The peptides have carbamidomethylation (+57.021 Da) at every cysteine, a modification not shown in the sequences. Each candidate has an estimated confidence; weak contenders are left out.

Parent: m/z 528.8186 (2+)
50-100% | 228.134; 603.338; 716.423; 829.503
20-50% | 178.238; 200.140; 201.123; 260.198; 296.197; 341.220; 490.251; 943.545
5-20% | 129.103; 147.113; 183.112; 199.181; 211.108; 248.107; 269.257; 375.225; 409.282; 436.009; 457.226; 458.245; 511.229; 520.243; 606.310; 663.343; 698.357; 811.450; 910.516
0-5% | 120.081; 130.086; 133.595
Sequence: INILIN[Deamidated]DIK (0.99)
PTMs: deamidation on N6 | Elemental formula: C48H85N11O15 | Calculated mass: 1055.6227 Da | Error: -0.0 ppm | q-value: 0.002 | Protein: E3 UFM1-protein ligase 1 homolog (LOC113497894, A0A7E5VYR9) | Location: 539-547 | Neutral mass: 1055.623 Da
Matched peaks: 129.10 -> y1-H2O | 130.09 -> y1-NH3 | 147.11 -> y1 | 200.14 -> a2 | 211.11 -> b2-NH3 | 228.13 -> b2 | 260.20 -> y2 | 341.22 -> b3 | 375.23 -> y3 | 490.25 -> y4 | 603.34 -> y5 | 716.42 -> y6 | 829.50 -> y7 | 910.52 -> b8 | 943.55 -> y8

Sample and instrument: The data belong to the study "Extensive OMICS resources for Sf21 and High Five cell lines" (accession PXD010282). The study's record names Spodoptera frugiperda and Trichoplusia ni. The sample: strain: High Five; material: cells; extract: tryptic peptides, high pH reversed-phase prefractionated; method: MaxQuant Andromeda peak list, HCD FTMS. Digestion: trypsin. Fragment peaks have been charge-reduced to 1+ wherever their charge could be determined.